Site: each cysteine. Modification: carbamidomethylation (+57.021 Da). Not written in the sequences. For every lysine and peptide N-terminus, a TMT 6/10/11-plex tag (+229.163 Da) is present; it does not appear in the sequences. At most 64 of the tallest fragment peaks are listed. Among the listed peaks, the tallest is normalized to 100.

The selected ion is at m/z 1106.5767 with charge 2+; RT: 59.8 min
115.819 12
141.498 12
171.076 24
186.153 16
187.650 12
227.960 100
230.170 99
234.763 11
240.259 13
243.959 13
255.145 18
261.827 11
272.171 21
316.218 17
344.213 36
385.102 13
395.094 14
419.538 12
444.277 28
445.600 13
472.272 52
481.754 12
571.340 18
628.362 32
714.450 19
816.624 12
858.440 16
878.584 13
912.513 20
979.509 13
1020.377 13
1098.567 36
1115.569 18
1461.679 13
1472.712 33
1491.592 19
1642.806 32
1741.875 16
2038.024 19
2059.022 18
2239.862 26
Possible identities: {"NQVGLGNWGVNQQQSTPR": "highly likely, 90%"}
Modified residues: only the fixed ones
Molecular formula: C91[13C]4H151N30[15N]O30
Precursor error: +1.8 ppm
Intensity explained: 38%
Bond coverage: 7 of 17
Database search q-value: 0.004
Neutral mass: 2211.139 Da
Identified fragments:
* 272.171 = y2
* 344.213 = b1
* 472.272 = b2
* 571.340 = b3
* 628.362 = b4
* 912.513 = b7
* 2038.024 = b17
* 255.145 = y2-NH3
* 316.218 = a1
* 444.277 = a2
* 230.170 = whole tag

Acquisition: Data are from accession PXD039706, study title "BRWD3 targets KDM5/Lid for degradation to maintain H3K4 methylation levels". This sample is of Drosophila melanogaster origin. Cleaved with trypsin. Peptides were fragmented with HCD and the spectra were recorded on Orbitrap Fusion.